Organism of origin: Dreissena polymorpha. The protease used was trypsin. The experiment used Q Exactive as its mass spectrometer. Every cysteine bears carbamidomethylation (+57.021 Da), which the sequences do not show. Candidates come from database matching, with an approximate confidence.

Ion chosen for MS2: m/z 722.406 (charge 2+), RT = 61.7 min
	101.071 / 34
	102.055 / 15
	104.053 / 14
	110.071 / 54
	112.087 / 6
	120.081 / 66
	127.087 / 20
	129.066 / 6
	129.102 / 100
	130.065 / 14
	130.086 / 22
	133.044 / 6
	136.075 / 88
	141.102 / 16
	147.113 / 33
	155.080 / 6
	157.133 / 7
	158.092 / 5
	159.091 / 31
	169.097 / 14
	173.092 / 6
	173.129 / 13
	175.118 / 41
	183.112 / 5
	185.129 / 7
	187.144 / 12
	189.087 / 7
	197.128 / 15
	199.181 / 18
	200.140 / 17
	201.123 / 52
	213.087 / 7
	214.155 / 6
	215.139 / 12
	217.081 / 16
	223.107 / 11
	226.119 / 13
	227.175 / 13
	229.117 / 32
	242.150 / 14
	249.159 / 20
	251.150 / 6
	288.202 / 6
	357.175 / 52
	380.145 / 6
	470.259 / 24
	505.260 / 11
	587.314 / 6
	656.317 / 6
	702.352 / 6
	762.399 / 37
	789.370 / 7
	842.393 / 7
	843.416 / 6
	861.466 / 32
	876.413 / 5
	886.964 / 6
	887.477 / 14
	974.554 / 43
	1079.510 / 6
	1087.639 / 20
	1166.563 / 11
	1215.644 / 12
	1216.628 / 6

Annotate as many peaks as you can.
101.07 immonium Q; 129.10 y1-H2O; 130.09 y1-NH3; 147.11 y1; 201.12 a2; 229.12 b2; 357.18 b3; 470.26 b4; 505.26 y4; 762.40 y7; 861.47 y8; 974.55 y9; 1087.64 y10

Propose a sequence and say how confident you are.
DLQIIVGSIKDDK
Reliability: 99%

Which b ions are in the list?
b2, b3 and b4.

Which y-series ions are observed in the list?
y1, y4, y7, y8, y9 and y10.